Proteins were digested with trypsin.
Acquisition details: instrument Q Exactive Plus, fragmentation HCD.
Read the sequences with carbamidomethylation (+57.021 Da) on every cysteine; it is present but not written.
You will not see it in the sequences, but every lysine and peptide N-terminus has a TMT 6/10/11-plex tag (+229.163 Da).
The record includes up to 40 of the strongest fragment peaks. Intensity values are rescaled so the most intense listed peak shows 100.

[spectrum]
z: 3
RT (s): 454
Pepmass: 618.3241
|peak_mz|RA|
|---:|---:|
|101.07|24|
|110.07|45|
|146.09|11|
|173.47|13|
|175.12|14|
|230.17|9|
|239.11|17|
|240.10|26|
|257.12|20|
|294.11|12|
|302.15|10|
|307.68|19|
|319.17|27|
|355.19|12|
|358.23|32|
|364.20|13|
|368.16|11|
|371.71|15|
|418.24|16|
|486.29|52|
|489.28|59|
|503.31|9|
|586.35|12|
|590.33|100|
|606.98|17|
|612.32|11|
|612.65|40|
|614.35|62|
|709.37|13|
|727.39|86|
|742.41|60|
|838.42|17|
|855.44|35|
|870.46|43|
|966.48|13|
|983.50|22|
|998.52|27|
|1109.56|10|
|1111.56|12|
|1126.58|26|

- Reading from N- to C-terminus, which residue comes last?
  Arginine [R].

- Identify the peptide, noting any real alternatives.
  {"QQQQQQQHTAVSGR": 0.99}

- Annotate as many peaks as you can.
  imm Q	101.07
imm H	110.07
y1	175.12
cleaved tag	230.17
int HT	239.11
int QQ	257.12
y3-NH3	302.15
y3	319.17
y7-H2O^2	355.19
b1	358.23
y7^2	364.20
y4	418.24
b2	486.29
y5	489.28
a3	586.35
y6	590.33
prec-H2O^3	612.32
prec-NH3^3	612.65
b3	614.35
y7-H2O	709.37
y7	727.39
b4	742.41
y8-NH3	838.42
y8	855.44
b5	870.46
y9-NH3	966.48
y9	983.50
b6	998.52
b7-NH3	1109.56
y10	1111.56
b7	1126.58

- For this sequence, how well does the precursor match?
  The m/z should be 618.3240 in theory, so the error is +0.1 ppm.